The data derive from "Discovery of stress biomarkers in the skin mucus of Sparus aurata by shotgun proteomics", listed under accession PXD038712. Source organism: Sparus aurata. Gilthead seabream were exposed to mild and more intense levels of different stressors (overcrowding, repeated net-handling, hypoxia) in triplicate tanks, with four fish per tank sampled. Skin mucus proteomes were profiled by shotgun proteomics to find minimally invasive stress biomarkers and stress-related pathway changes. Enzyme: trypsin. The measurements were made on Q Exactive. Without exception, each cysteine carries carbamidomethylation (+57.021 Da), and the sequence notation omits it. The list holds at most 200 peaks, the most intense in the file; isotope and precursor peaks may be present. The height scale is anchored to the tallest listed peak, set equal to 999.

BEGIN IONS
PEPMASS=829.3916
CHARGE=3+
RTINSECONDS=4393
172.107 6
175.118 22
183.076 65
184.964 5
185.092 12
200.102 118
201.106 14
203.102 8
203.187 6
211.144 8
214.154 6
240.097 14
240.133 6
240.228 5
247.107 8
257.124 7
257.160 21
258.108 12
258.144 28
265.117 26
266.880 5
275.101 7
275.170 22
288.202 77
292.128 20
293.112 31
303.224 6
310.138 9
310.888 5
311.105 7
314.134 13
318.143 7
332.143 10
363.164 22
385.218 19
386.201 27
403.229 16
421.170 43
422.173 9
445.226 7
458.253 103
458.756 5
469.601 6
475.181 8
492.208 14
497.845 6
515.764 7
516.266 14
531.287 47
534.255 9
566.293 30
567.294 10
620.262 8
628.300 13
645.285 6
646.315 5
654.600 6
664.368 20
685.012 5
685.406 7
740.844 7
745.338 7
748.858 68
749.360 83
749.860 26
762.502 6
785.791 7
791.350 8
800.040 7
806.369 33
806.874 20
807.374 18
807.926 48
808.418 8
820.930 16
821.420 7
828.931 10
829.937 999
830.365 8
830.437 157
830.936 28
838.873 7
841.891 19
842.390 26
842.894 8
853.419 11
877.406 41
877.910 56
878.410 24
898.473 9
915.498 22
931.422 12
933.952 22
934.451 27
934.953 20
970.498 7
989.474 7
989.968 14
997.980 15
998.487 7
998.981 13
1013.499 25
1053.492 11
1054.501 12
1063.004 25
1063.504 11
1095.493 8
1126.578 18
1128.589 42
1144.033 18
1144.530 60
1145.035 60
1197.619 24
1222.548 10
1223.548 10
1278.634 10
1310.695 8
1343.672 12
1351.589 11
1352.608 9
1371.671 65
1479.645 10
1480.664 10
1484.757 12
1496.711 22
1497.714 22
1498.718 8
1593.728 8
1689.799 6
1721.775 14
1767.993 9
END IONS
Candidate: AQYEQIAAN(+0.98)SRAEAETWYQQK
Certainty: 99%
Modified residues: deamidation on N9
Formula: C108H160N30O38
Monoisotopic mass: 2485.1510 Da
Bonds covered: 13 of 20
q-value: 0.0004
From protein: Keratin 5 (LOC115584555, A0A671UA90)
Taxon: Sparus aurata
Peak annotations:
200.102  b2
749.360  y12^2 M+1
748.858  y12^2
183.076  b2-NH3
877.910  y15^2 M+1
421.170  internal QYE
877.406  y15^2
806.369  y13^2
566.293  y4
258.144  y2-NH3
934.451  y16^2 M+1
386.201  y3-NH3
842.390  y14^2 M+1
749.860  y12^2 M+2
878.410  y15^2 M+2
363.164  b3
275.170  y2
933.952  y16^2
1496.711  y12
1497.714  y12 M+1
257.160  y2-H2O
934.953  y16^2 M+2
806.874  y13^2 M+1
385.218  y3-H2O
841.891  y14^2
1144.033  y19^2
807.374  y13^2 M+2
403.229  y3
997.980  y17^2
201.106  b2 M+1
492.208  b4
989.968  y17-NH3^2 M+1
998.981  y17^2 M+2
258.108  internal AAN(+0.98)
1054.501  y8 M+1
853.419  y6
1053.492  y8
567.294  y4 M+1
534.255  internal YEQI
422.173  internal QYE M+1
1498.718  y12 M+2
620.262  b5
475.181  b4-NH3
1593.728  y13-H2O
842.894  y14^2 M+2
998.487  y17^2 M+1
989.474  y17-NH3^2
172.107  a2